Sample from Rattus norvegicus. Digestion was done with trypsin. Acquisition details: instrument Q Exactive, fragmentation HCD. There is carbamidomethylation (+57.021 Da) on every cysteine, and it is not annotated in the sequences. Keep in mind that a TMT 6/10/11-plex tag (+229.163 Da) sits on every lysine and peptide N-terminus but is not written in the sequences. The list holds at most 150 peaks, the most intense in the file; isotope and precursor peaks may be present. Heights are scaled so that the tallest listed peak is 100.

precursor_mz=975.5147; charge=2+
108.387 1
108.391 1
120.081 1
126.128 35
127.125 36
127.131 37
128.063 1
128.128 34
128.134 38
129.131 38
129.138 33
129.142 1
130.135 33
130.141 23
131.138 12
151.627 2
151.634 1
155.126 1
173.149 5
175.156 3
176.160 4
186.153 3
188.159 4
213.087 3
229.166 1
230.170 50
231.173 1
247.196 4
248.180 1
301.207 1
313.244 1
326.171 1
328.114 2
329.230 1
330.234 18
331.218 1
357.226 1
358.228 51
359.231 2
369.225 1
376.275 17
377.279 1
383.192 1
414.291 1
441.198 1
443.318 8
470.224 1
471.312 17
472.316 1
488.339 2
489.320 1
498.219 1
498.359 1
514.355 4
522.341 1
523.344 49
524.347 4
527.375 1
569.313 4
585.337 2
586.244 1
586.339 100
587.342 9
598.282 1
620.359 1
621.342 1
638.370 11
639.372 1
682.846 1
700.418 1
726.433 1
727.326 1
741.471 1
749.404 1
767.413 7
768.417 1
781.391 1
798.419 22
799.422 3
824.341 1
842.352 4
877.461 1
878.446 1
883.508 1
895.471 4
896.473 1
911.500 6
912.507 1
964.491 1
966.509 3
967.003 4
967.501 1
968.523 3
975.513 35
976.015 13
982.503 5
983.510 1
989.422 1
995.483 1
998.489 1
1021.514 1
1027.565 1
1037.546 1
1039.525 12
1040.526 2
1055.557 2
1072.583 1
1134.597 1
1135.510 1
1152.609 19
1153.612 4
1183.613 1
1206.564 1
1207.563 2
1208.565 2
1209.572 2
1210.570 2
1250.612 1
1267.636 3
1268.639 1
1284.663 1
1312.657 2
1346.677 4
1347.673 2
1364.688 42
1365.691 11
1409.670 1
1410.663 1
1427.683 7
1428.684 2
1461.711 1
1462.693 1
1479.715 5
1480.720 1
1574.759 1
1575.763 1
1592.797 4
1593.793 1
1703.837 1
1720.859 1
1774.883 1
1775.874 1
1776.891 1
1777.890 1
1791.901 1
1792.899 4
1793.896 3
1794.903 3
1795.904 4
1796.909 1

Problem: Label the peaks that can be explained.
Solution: y1 at 376.275; y2 at 523.344; y3 at 638.370; y4 at 767.413; y5 at 895.471; y6 at 982.503; y7 at 1039.525; y8 at 1152.609; y9 at 1267.636; y10 at 1364.688; y10^2 at 682.846; y11 at 1479.715; y12 at 1592.797; b1 at 358.228; b2 at 471.312; b3 at 586.339; b5 at 798.419; b6 at 911.500; b7 at 968.523; b8 at 1055.557; b9 at 1183.613; b10 at 1312.657; b11 at 1427.683; b12 at 1574.759; y3-H2O at 620.359; y3-NH3 at 621.342; y4-H2O at 749.404; y5-H2O at 877.461; y5-NH3 at 878.446; y6-H2O at 964.491; y7-H2O at 1021.514; y8-H2O at 1134.597; y9-NH3 at 1250.612; y10-H2O at 1346.677; y11-H2O at 1461.711; y11-NH3 at 1462.693; b3-NH3 at 569.313; b5-NH3 at 781.391; b8-H2O at 1037.546; b11-H2O at 1409.670; b11-NH3 at 1410.663; a1 at 330.234; a2 at 443.318; a6 at 883.508; a8 at 1027.565; a10 at 1284.663; p-H2O^2 at 966.509; p^2 at 975.513; DP internal at 213.087; IDP internal at 326.171; DPD internal at 328.114; PDLG internal at 383.192; IDPD internal at 441.198; PDLGS internal at 470.224; PDLGSQ internal at 598.282; imm F at 120.081; tag ion at 230.170; reporter ion at 126.128; reporter ion at 127.125; reporter ion at 127.131; reporter ion at 128.128; reporter ion at 128.134; reporter ion at 129.131; reporter ion at 129.138; reporter ion at 129.142; reporter ion at 130.135; reporter ion at 130.141; reporter ion at 131.138; tag ion isotope at 231.173; b1 isotope at 359.231; y1 isotope at 377.279; b2 isotope at 472.316; y2 isotope at 524.347; b3 isotope at 587.342; y3 isotope at 639.372; y4 isotope at 768.417; b5 isotope at 799.422; y5 isotope at 896.473; b6 isotope at 912.507; p-H2O^2 isotope at 967.003; p-H2O^2 2nd isotope at 967.501; p^2 isotope at 976.015; y6 isotope at 983.510; y7 isotope at 1040.526; y8 isotope at 1153.612; y9 isotope at 1268.639; y10-H2O isotope at 1347.673; y10 isotope at 1365.691; b11 isotope at 1428.684; y11 isotope at 1480.720; b12 isotope at 1575.763; y12 isotope at 1593.793

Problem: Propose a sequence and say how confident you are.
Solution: QIDPDLGSQEDFK, 99%

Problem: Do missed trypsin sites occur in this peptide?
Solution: Count: 0.

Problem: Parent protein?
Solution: Amino acid transporter heavy chain SLC3A2 (Slc3a2, Q794F9), residues 172 to 184.

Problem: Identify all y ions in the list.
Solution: y1, y2, y3, y4, y5, y6, y7, y8, y9, y10, y11 and y12.

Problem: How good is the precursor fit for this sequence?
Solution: A theoretical m/z of 975.5147 puts the error at 0.0 ppm.